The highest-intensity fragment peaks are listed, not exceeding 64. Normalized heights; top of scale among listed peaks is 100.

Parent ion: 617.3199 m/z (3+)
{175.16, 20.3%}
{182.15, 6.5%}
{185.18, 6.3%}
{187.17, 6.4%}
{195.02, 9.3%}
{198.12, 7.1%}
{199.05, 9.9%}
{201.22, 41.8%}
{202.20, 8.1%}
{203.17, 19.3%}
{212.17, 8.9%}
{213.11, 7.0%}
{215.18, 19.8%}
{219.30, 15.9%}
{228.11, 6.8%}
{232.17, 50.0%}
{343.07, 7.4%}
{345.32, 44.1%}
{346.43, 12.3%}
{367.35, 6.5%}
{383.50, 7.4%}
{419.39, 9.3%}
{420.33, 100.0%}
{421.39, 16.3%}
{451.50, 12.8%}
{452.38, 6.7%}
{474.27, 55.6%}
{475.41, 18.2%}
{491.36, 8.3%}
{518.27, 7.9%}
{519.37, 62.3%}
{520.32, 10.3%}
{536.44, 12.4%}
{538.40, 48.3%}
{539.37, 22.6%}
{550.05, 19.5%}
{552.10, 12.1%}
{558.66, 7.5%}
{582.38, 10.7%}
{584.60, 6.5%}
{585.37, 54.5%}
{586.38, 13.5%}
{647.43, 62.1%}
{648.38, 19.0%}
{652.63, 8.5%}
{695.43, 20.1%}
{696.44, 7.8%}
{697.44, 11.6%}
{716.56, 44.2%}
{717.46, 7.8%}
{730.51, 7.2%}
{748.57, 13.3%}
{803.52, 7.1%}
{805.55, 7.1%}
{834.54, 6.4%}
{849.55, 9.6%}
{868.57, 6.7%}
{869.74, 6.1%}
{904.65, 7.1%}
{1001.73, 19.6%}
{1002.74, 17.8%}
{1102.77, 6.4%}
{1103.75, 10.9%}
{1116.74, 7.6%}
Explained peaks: 175.16 y1; 215.18 y2-NH3; 232.17 y2; 345.32 y3; 420.33 b1; 421.39 b1 13C; 474.27 y4; 475.41 y4 13C; 491.36 a2; 519.37 b2; 520.32 b2 13C; 552.10 y10 2+; 585.37 y5-H2O; 647.43 b3; 648.38 b3 13C; 716.56 y6; 717.46 y6 13C; 730.51 b4-H2O; 748.57 b4; 803.52 y7; 849.55 b5; 904.65 y8
Possible sequences:
* (+304.21)-DVQTTD(-18.01)TSIEELGR	40%
* (+304.21)-DVQTTDT(-18.01)SIEELGR	30%
* (+304.21)-DVQTT(-18.01)DTSIEELGR	10%
The peaks do not settle the modification site.
Protein match: Stomatin-like protein 2, mitochondrial (Stoml2, Q4FZT0)
Protein positions: 336-349

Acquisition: Biological source: Rattus rattus. Conditions of this sample: material: INS-1E insulinoma cells; strain: INS-1E. The proteins had been digested by trypsin. Peptides were fragmented with CID and the spectra were recorded on LTQ Orbitrap Velos. Low-resolution MS/MS; allow 0.5 m/z on fragment masses.